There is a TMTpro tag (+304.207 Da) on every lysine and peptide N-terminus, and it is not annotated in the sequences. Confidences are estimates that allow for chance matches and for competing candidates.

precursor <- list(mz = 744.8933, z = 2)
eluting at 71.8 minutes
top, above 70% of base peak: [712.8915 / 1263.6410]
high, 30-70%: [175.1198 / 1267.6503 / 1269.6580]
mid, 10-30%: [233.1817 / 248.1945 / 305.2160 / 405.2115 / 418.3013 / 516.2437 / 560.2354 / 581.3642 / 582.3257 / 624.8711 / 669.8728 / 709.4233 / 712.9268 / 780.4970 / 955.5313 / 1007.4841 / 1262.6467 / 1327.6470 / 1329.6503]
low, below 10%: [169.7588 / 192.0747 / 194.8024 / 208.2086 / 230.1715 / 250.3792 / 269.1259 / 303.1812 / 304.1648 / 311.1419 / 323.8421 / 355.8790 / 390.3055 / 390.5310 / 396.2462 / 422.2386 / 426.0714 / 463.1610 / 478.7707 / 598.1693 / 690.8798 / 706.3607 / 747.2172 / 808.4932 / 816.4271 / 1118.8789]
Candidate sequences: {"LYQVM[Oxidation]ETER": 0.99}
Mods: oxidation on M5
Chemical formula: C58[13C]7H106N14[15N]2O21S
Precursor error: +7.1 ppm
Share of listed intensity explained: 40%
Protein match: Serine/threonine-protein kinase SIK3 (Sik3, Q6P4S6)
Protein's organism: Mus musculus
Order not fixed by the main ion series: none
Peaks accounted for:
712.8915 parent-CH4SO²⁺
175.1198 y1
709.4233 b3
305.2160 whole tag
418.3013 b1
581.3642 b2
1007.4841 y8-CH4SO
780.4970 a4
516.2437 y4-H2O
405.2115 y3
955.5313 b5
808.4932 b4
390.3055 a1
304.1648 y2

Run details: Sampled organism(s): Mus musculus. Recorded for this sample: run type: fraction series; material: hippocampus; fraction: 40. The digest was prepared with trypsin. Instrument: Orbitrap Exploris 480 (fragmentation by HCD).